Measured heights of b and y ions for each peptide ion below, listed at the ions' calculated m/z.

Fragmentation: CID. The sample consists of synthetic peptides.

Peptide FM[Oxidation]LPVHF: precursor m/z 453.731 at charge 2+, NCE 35
{166.086, 0.20} [y1+]
{295.111, 0.52} [b2+]
{303.145, 0.10} [y2+]
{306.679, 0.02} [y5++]
{371.191, 0.52} [b6++]
{380.197, 0.25} [y6++]
{402.214, 0.03} [y3+]
{408.195, 0.37} [b3+]
{499.266, 0.55} [y4+]
{604.316, 0.09} [b5+]
{612.350, 1.00} [y5+]
{741.375, 0.13} [b6+]
{759.386, 0.09} [y6+]

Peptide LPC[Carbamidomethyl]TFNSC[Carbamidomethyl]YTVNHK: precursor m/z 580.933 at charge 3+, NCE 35
{211.144, 0.06} [b2+]
{299.669, 0.14} [y5++]
{371.175, 0.06} [b3+]
{381.201, 0.14} [y6++]
{398.215, 0.14} [y3+]
{461.216, 0.08} [y7++]
{472.222, 0.06} [b4+]
{497.283, 0.19} [y4+]
{504.732, 0.31} [y8++]
{561.753, 0.19} [y9++]
{598.331, 0.42} [y5+]
{619.291, 0.06} [b5+]
{635.288, 0.19} [y10++]
{685.812, 0.33} [y11++]
{733.334, 0.14} [b6+]
{761.394, 0.42} [y6+]
{765.827, 1.00} [y12++]
{797.842, 0.06} [b13++]
{814.353, 0.61} [y13++]
{820.366, 0.06} [b7+]
{921.425, 0.06} [y7+]
{980.396, 0.08} [b8+]
{1008.457, 0.03} [y8+]

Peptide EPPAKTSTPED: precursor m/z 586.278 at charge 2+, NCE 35
{227.103, 0.41} [b2+]
{324.155, 0.05} [b3+]
{360.140, 0.32} [y3+]
{406.711, 0.03} [b8++]
{455.237, 0.13} [b9++]
{461.188, 0.09} [y4+]
{473.230, 0.74} [y9++]
{519.759, 0.11} [b10++]
{521.756, 0.02} [y10++]
{711.367, 0.07} [b7+]
{777.362, 0.07} [y7+]
{812.415, 0.17} [b8+]
{848.400, 0.05} [y8+]
{945.452, 1.00} [y9+]
{1038.510, 0.01} [b10+]

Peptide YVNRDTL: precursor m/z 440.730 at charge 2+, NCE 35
{132.102, 0.03} [y1+]
{233.150, 0.06} [y2+]
{263.139, 0.30} [b2+]
{348.177, 0.02} [y3+]
{375.182, 0.18} [b6++]
{377.182, 0.02} [b3+]
{504.278, 0.04} [y4+]
{533.283, 0.04} [b4+]
{618.321, 1.00} [y5+]
{648.310, 0.13} [b5+]
{717.389, 0.06} [y6+]
{749.358, 0.21} [b6+]

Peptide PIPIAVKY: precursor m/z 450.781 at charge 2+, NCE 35
{182.081, 0.02} [y1+]
{211.144, 0.32} [b2+]
{310.176, 0.03} [y2+]
{345.713, 0.32} [y6++]
{480.282, 0.02} [y4+]
{591.386, 0.05} [b6+]
{690.419, 1.00} [y6+]
{719.481, 0.03} [b7+]

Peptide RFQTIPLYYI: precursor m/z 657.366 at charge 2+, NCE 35
{295.165, 0.17} [y2+]
{428.756, 0.02} [b7++]
{458.229, 0.07} [y3+]
{510.287, 0.13} [b8++]
{591.819, 0.72} [b9++]
{646.367, 1.00} [b5+]
{668.365, 0.78} [y5+]
{856.504, 0.12} [b7+]
{1019.567, 0.39} [b8+]
{1182.631, 0.02} [b9+]

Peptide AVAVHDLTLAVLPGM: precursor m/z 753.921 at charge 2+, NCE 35
{304.133, 0.56} [y3+]
{417.217, 0.41} [y4+]
{496.282, 0.02} [b10++]
{516.285, 0.03} [y5+]
{545.816, 0.05} [b11++]
{587.322, 0.09} [y6+]
{602.358, 0.05} [b12++]
{650.885, 0.02} [b13++]
{679.396, 0.02} [b14++]
{700.406, 0.02} [y7+]
{706.388, 0.01} [b7+]
{801.454, 0.01} [y8+]
{807.436, 0.02} [b8+]
{920.520, 0.15} [b9+]
{991.557, 0.14} [b10+]
{1090.625, 0.65} [b11+]
{1203.710, 1.00} [b12+]

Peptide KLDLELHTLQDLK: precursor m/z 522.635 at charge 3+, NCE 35
{235.652, 0.01} [b4++]
{242.186, 0.07} [b2+]
{260.197, 0.38} [y2+]
{300.174, 0.01} [b5++]
{357.213, 0.08} [b3+]
{359.211, 0.02} [y6++]
{375.224, 0.04} [y3+]
{425.245, 0.16} [b7++]
{427.740, 0.09} [y7++]
{470.297, 0.04} [b4+]
{475.769, 0.34} [b8++]
{484.282, 0.59} [y8++]
{503.282, 0.18} [y4+]
{532.311, 0.03} [b9++]
{548.803, 0.03} [y9++]
{596.340, 0.05} [b10++]
{599.340, 0.31} [b5+]
{605.346, 0.18} [y10++]
{616.366, 0.11} [y5+]
{653.854, 1.00} [b11++]
{662.859, 0.43} [y11++]
{710.396, 0.45} [b12++]
{712.424, 0.12} [b6+]
{717.414, 0.33} [y6+]
{719.401, 0.81} [y12++]
{849.483, 0.02} [b7+]
{854.473, 0.04} [y7+]
{950.531, 0.03} [b8+]
{1063.615, 0.02} [b9+]

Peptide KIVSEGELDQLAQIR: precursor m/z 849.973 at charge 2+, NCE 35
{288.203, 0.06} [y2+]
{341.255, 0.10} [b3+]
{416.262, 0.19} [y3+]
{428.287, 0.03} [b4+]
{487.299, 0.32} [y4+]
{557.329, 0.19} [b5+]
{600.383, 0.20} [y5+]
{614.351, 0.05} [b6+]
{636.333, 0.01} [y11++]
{679.849, 0.02} [y12++]
{728.441, 0.91} [y6+]
{729.383, 0.21} [y13++]
{743.393, 0.18} [b7+]
{785.925, 0.07} [y14++]
{843.468, 0.31} [y7+]
{856.477, 0.05} [b8+]
{956.552, 0.42} [y8+]
{971.504, 0.54} [b9+]
{1085.595, 0.18} [y9+]
{1099.563, 0.10} [b10+]
{1142.616, 1.00} [y10+]
{1212.647, 0.20} [b11+]
{1271.659, 0.26} [y11+]
{1283.684, 0.20} [b12+]
{1358.691, 0.76} [y12+]
{1411.743, 0.11} [b13+]
{1457.759, 0.56} [y13+]
{1524.827, 0.15} [b14+]
{1570.844, 0.11} [y14+]

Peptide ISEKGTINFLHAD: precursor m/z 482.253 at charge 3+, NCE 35
{201.123, 0.05} [b2+]
{301.650, 0.03} [y5++]
{342.141, 0.09} [y3+]
{358.672, 0.09} [y6++]
{365.211, 0.04} [b7++]
{415.214, 0.04} [y7++]
{422.232, 0.07} [b8++]
{455.225, 0.24} [y4+]
{458.261, 0.04} [b4+]
{465.738, 0.04} [y8++]
{495.766, 0.04} [b9++]
{515.282, 0.03} [b5+]
{552.308, 0.03} [b10++]
{558.296, 0.07} [y10++]
{602.293, 0.16} [y5+]
{616.330, 0.11} [b6+]
{620.838, 0.03} [b11++]
{622.817, 0.27} [y11++]
{656.356, 0.09} [b12++]
{666.333, 1.00} [y12++]
{716.336, 0.13} [y6+]
{729.414, 0.08} [b7+]
{843.457, 0.03} [b8+]

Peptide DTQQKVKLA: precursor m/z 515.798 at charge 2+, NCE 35
{203.139, 0.23} [y2+]
{215.655, 0.02} [y4++]
{217.082, 0.08} [b2+]
{301.151, 0.02} [b5++]
{331.234, 0.30} [y3+]
{343.732, 0.05} [y6++]
{345.140, 0.09} [b3+]
{350.685, 0.01} [b6++]
{407.761, 0.08} [y7++]
{414.732, 0.17} [b7++]
{430.302, 0.20} [y4+]
{458.285, 0.68} [y8++]
{471.274, 1.00} [b8++]
{473.199, 0.18} [b4+]
{558.397, 0.26} [y5+]
{601.294, 0.13} [b5+]
{686.456, 0.20} [y6+]
{700.362, 0.54} [b6+]
{814.515, 0.11} [y7+]
{828.457, 0.37} [b7+]
{941.541, 0.02} [b8+]

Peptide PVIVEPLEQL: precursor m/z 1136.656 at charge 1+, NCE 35
{389.203, 0.01} [y3+]
{409.281, 0.03} [b4+]
{538.324, 0.20} [b5+]
{599.340, 1.00} [y5+]
{635.376, 0.03} [b6+]
{728.383, 0.15} [y6+]
{748.460, 0.13} [b7+]
{827.451, 0.06} [y7+]
{877.503, 0.54} [b8+]
{940.535, 0.05} [y8+]
{1005.562, 0.66} [b9+]

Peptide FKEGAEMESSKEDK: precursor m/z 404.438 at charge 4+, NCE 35
{147.113, 0.04} [y1+]
{231.621, 0.02} [b4++]
{262.140, 0.12} [y2+]
{267.140, 0.11} [b5++]
{276.171, 0.07} [b2+]
{303.658, 0.02} [y5++]
{318.480, 0.10} [y8+++]
{331.661, 0.10} [b6++]
{347.174, 0.24} [y6++]
{361.494, 0.02} [y9+++]
{385.173, 0.06} [y10+++]
{391.182, 0.05} [y3+]
{411.696, 0.16} [y7++]
{447.194, 0.02} [y12+++]
{451.871, 0.03} [b12+++]
{461.702, 0.02} [b8++]
{462.235, 0.04} [b4+]
{477.216, 1.00} [y8++]
{489.893, 0.79} [y13+++]
{505.218, 0.02} [b9++]
{519.277, 0.02} [y4+]
{533.272, 0.31} [b5+]
{541.737, 0.71} [y9++]
{548.734, 0.02} [b10++]
{577.256, 0.03} [y10++]
{606.309, 0.02} [y5+]
{612.782, 0.02} [b11++]
{662.314, 0.07} [b6+]
{670.288, 0.03} [y12++]
{693.341, 0.05} [y6+]
{822.384, 0.02} [y7+]

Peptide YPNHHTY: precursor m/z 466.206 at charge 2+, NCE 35
{182.081, 0.11} [y1+]
{261.123, 0.09} [b2+]
{283.129, 0.26} [y2+]
{325.146, 0.03} [b5++]
{336.148, 0.16} [y5++]
{375.166, 0.03} [b3+]
{375.670, 1.00} [b6++]
{384.675, 1.00} [y6++]
{420.188, 0.11} [y3+]
{512.225, 0.06} [b4+]
{557.247, 0.07} [y4+]
{649.284, 0.28} [b5+]
{671.290, 0.16} [y5+]
{750.332, 0.10} [b6+]
{768.342, 0.15} [y6+]